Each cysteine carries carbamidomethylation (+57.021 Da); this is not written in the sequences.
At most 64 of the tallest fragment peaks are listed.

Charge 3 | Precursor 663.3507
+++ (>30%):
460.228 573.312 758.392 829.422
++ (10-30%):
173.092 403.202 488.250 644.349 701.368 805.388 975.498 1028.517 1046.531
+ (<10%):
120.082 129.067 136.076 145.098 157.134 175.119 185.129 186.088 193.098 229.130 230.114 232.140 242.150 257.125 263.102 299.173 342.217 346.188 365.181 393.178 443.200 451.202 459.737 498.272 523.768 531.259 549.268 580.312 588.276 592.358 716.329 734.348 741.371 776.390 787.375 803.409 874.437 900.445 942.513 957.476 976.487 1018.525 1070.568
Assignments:
| m/z | ion |
|---|---|
| 175.12 | y1 +R |
| 232.14 | y2 +G |
| 346.19 | y3 +N |
| 403.20 | y4 +G |
| 460.23 | y5 +G |
| 573.31 | y6 +I |
| 644.35 | y7 +A |
| 701.37 | y8 +G |
| 758.39 | y9 +G |
| 829.42 | y10 +A |
| 942.51 | y11 +L |
| 1070.57 | y13 +GA |
| 173.09 | b2 +TA |
| 230.11 | b3 +G |
| 393.18 | b4 +Y |
| 549.27 | b6 +GV |
| 734.35 | b9 +GGA |
| 805.39 | b10 +A |
| 975.50 | b12 +LG |
| 1046.53 | b13 +A |
| 443.20 | y5-NH3 |
| 741.37 | y9-NH3 |
| 531.26 | b6-H2O |
| 588.28 | b7-H2O |
| 787.38 | b10-H2O |
| 957.48 | b12-H2O |
| 1028.52 | b13-H2O |
| 145.10 | a2 |
| 365.18 | a4 |
| 129.07 | int. AG |
| 157.13 | int. AL-CO |
| 185.13 | int. AL |
| 186.09 | int. GGA |
| 242.15 | int. ALG |
| 257.13 | int. GGAA |
| 299.17 | int. LAGG |
| 136.08 | immonium Y |
Peptide call: TAGYGVGGAALGALAGGAIGGNGR [confident]
Modifications: none | Precursor error: +3.4 ppm | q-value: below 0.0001 | Species: Brucella abortus

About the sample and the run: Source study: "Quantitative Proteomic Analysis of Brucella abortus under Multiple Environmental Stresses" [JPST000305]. Taxon: Brucella abortus. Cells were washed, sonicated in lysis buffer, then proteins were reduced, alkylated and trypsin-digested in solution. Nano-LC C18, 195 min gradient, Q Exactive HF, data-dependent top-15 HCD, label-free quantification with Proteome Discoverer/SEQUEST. Sample conditions: strain: 104-M; material: cells. Proteins were subjected to digestion with trypsin.